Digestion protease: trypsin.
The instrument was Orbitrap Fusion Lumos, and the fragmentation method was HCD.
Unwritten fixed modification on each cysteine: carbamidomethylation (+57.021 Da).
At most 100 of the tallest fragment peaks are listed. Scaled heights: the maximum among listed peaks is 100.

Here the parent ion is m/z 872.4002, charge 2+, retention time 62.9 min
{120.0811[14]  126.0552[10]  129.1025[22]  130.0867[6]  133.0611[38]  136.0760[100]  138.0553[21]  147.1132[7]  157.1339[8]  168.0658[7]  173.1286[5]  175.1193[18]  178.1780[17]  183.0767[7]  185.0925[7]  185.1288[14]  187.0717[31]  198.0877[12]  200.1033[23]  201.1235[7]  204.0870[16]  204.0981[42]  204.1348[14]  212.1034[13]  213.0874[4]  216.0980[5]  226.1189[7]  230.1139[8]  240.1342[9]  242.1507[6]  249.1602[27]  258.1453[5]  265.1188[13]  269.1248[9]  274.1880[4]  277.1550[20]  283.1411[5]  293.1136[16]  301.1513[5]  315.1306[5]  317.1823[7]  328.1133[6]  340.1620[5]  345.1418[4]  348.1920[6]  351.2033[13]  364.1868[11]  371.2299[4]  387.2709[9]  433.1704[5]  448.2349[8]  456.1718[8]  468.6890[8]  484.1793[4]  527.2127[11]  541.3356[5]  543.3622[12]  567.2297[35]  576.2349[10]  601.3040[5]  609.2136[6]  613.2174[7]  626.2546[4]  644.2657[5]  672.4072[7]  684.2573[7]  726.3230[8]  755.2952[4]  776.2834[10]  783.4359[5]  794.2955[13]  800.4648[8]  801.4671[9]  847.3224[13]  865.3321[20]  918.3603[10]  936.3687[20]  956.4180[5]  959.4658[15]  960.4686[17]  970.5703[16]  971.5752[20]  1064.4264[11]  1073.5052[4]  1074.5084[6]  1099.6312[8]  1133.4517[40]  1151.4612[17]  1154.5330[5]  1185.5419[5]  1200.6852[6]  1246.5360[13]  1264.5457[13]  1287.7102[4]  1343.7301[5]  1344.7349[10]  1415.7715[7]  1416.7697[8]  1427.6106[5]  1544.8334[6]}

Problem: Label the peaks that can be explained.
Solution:
- y1, 133.06
- y2, 204.10
- y3, 317.18
- b2, 293.11
- b6, 609.21
- b9, 794.30
- b10, 865.33
- b11, 936.37
- b12, 1064.43
- b13, 1151.46
- b14, 1264.55
- b15, 1427.61
- y2-NH3, 187.07
- b9-H2O, 776.28
- b10-H2O, 847.32
- b11-H2O, 918.36
- b13-H2O, 1133.45
- b14-H2O, 1246.54
- a2, 265.12
- internal GAA, 200.10
- internal YIA, 348.19
- internal SLY, 364.19
- imm Y, 136.08

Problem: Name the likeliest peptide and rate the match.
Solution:
1. YEGSGDGGAAAQSLYIAN, probability 99%

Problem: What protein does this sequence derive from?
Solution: Fructose-bisphosphate aldolase C (Aldoc, P05063, Mus musculus), residues 343 to 360.

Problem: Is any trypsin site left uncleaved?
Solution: It has none.